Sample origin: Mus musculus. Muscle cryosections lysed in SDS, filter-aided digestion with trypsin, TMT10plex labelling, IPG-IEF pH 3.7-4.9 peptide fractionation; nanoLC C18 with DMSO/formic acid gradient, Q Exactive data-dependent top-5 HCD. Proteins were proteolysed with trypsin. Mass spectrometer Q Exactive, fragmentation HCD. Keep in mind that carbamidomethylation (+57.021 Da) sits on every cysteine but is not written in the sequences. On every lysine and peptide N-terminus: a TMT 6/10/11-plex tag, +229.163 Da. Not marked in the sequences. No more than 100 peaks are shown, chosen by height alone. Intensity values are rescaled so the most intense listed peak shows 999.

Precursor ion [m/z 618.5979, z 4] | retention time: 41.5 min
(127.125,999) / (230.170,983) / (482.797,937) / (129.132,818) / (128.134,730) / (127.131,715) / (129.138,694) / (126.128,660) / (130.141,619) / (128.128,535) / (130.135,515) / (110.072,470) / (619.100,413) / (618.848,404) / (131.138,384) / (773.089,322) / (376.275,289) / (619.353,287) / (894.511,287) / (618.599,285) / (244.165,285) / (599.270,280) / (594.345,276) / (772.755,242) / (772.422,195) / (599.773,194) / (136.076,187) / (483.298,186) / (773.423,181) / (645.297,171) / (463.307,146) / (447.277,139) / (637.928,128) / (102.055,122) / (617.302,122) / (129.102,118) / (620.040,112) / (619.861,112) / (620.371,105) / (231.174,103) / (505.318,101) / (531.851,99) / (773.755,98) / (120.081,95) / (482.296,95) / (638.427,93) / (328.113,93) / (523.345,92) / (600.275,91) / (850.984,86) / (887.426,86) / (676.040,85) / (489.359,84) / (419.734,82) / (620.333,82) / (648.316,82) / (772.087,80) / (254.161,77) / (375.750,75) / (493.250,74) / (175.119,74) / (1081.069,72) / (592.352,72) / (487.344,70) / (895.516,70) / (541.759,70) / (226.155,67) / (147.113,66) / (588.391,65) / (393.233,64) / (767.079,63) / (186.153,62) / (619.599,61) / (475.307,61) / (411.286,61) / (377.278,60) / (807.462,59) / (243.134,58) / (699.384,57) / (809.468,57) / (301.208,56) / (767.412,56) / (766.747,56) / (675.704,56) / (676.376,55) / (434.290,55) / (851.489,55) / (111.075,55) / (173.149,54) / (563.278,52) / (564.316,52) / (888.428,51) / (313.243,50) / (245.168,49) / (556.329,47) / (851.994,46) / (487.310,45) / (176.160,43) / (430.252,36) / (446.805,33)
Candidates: {"AEW[Dioxidation]YRDDVLLKESK": 0.90}
Formula: C103[13C]12H182N23[15N]3O33; Calculated mass: 2470.3676 Da; Error: -2.1 ppm; Bonds covered: 11 of 13; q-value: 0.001; Source protein: Myomesin 2 (Myom2, Q14BI5); Location: 314-327; Taxon: Mus musculus; Order taken from the database: Y4-D6
Ion assignments: 376.275 y(1); 463.307 y(2); 592.352 y(3); 475.307 y(4)^2+; 531.851 y(5)^2+; 588.391 y(6)^2+; 637.928 y(7)^2+; 301.208 b(1); 430.252 b(2); 648.316 b(3); 541.759 b(6)^2+; 599.270 b(7)^2+; 699.384 b(13)^3+; 523.345 y(5)-17^2+; 620.333 a(3); 618.599 p^4+; 102.055 E immonium; 136.076 Y immonium; 230.170 intact tag; 126.128 reporter ion; 127.125 reporter ion; 127.131 reporter ion; 128.128 reporter ion; 128.134 reporter ion; 129.132 reporter ion; 129.138 reporter ion; 130.135 reporter ion; 130.141 reporter ion; 131.138 reporter ion; 231.174 intact tag 13C; 377.278 y(1) 13C; 599.773 b(7)^2+ 13C; 600.275 b(7)^2+ 13C2; 618.848 p^4+ 13C; 619.100 p^4+ 13C2; 619.353 p^4+ 13C3; 638.427 y(7)^2+ 13C